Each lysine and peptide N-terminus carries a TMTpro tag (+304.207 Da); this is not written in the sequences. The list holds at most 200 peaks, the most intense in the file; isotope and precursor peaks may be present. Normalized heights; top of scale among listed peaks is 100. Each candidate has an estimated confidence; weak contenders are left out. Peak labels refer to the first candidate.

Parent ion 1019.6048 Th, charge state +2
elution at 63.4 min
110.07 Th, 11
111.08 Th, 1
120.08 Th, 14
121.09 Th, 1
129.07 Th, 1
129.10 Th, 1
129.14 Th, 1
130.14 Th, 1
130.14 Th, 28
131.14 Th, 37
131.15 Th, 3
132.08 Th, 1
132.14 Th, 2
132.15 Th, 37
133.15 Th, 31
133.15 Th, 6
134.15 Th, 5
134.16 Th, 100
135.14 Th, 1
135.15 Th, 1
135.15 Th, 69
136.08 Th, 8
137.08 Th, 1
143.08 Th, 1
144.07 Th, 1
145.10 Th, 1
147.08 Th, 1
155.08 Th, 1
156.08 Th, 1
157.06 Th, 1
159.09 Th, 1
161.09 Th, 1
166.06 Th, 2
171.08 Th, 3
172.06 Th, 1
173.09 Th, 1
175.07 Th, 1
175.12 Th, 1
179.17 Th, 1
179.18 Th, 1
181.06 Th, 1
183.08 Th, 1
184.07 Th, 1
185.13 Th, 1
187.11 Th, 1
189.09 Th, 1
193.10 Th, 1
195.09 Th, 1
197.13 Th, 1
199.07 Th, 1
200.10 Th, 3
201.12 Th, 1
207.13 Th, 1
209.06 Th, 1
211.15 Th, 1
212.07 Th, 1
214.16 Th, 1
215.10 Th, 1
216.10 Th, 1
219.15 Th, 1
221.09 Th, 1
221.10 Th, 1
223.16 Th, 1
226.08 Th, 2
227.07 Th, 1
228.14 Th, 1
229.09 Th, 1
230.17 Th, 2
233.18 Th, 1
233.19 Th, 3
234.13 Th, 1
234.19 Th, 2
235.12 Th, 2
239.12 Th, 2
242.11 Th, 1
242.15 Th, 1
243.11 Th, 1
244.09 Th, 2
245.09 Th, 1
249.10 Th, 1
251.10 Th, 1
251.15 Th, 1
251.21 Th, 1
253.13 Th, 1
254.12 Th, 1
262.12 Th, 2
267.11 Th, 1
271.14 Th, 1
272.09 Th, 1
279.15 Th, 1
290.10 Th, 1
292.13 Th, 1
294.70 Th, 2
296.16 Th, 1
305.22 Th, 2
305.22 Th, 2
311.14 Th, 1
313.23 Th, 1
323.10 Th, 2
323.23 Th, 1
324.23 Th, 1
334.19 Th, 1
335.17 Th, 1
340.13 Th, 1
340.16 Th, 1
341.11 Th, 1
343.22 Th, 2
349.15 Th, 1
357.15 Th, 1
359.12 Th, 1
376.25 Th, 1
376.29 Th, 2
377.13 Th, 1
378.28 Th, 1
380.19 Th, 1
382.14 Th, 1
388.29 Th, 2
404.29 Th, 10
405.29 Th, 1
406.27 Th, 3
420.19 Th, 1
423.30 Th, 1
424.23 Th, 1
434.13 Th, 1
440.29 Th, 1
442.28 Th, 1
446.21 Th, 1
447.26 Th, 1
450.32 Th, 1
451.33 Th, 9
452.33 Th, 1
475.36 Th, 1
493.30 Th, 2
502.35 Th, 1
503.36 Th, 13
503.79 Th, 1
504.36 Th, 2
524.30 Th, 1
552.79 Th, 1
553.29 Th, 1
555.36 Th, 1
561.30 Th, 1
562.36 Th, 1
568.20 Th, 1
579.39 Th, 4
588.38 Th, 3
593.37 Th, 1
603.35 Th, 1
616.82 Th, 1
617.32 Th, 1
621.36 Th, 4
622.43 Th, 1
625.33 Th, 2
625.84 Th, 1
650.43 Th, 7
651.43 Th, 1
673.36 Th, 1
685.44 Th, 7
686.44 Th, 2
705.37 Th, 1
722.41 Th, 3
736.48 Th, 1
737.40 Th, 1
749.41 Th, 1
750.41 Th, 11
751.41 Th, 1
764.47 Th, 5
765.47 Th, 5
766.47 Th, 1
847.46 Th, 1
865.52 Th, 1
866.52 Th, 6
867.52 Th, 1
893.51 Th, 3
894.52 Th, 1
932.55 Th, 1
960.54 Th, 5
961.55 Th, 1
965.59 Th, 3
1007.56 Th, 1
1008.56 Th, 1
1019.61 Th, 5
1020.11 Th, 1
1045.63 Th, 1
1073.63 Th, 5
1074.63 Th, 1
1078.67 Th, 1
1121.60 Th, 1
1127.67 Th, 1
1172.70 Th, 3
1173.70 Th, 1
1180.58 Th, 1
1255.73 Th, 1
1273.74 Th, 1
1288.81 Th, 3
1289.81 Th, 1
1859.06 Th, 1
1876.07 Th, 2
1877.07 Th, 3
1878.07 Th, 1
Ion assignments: 451.33 -> y1 +K; 579.39 -> y2 +Q; 765.47 -> y3 +W; 866.52 -> y4 +T; 965.59 -> y5 +V; 1078.67 -> y6 +I; 1288.81 -> y8 +PL; 406.27 -> b1 +T; 493.30 -> b2 +S; 621.36 -> b3 +Q; 750.41 -> b4 +E; 847.46 -> b5 +P; 960.54 -> b6 +L; 1073.63 -> b7 +I; 1172.70 -> b8 +V; 1273.74 -> b9 +T; 562.36 -> y2-NH3; 603.35 -> b3-H2O; 1255.73 -> b9-H2O; 378.28 -> a1; 593.37 -> a3; 722.41 -> a4; 932.55 -> a6; 1045.63 -> a7; 1019.61 -> parent 2+; 324.23 -> int PLI; 159.09 -> imm. W; 305.22 -> cleaved tag; 129.14 -> reporter; 130.14 -> reporter; 130.14 -> reporter; 131.14 -> reporter; 131.15 -> reporter; 132.14 -> reporter; 132.15 -> reporter; 133.15 -> reporter; 133.15 -> reporter; 134.15 -> reporter; 134.16 -> reporter; 135.14 -> reporter; 135.15 -> reporter; 135.15 -> reporter; 452.33 -> y1 iso1; 751.41 -> b4 iso1; 766.47 -> y3 iso1; 867.52 -> y4 iso1; 961.55 -> b6 iso1; 1020.11 -> parent 2+ iso1; 1074.63 -> b7 iso1; 1173.70 -> b8 iso1; 1289.81 -> y8 iso1
Proposed peptide: TSQEPLIVTWQK
Probability: 99%
Other contenders: none
Modifications: only the fixed ones
Monoisotopic mass: 2037.1756 Da
Precursor mass error: +9.6 ppm
Backbone bonds with an ion: 11 of 11
Taxon: Mus musculus
Order not shown by the fragments: none

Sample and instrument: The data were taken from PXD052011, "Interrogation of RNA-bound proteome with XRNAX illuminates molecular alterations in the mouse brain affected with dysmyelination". The sample is from Mus musculus. Conditions of this sample: material: whole brain. Proteolysis was carried out with trypsin. Acquisition details: instrument Q Exactive HF-X, fragmentation HCD.